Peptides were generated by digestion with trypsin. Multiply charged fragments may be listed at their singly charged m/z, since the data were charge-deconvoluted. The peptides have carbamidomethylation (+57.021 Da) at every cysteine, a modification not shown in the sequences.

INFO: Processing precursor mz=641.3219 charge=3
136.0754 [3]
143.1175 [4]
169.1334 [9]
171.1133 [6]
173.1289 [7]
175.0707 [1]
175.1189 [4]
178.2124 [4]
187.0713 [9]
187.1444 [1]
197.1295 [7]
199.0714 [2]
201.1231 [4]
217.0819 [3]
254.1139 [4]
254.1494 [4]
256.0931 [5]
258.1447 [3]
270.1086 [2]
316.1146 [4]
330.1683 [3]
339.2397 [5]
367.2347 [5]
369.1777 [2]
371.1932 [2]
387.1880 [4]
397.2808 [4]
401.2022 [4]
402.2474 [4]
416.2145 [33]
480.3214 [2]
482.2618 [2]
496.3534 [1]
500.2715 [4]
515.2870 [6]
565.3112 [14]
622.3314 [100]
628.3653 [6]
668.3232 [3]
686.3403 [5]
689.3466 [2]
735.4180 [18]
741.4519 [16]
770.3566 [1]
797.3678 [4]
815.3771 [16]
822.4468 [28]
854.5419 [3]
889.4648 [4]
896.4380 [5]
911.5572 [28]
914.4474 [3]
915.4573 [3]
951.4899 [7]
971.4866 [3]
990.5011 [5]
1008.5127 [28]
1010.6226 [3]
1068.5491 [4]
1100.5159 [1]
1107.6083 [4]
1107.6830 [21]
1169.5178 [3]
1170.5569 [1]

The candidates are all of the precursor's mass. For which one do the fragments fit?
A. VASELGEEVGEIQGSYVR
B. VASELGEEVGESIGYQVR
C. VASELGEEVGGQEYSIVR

Option B: VASELGEEVGESIGYQVR. Matched b and y fragment ions: 13 for A, 16 for B and 11 for C.

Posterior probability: 99%
Ion assignments:
immonium Y 136.08
a2+ 143.12
b2+ 171.11
int. SI-CO 173.13
y1+ 175.12
int. GE 187.07
int. SE-H2O 199.07
int. SI 201.12
int. SE 217.08
b3+ 258.14
int. GEE 316.11
int. SEL 330.17
b4-H2O+ 369.18
b4+ 387.19
int. ASEL 401.20
y3+ 402.25
b5-H2O+ 482.26
b5+ 500.27
y4+ 565.31
y5+ 622.33
b7-H2O+ 668.32
b7+ 686.34
y6+ 735.42
b8-H2O+ 797.37
b8+ 815.38
y7+ 822.45
b9-H2O+ 896.44
b9+ 914.45
b9+ isotope 915.46
y8+ 951.49
y9-H2O+ 990.50
y9+ 1008.51
b11+ 1100.52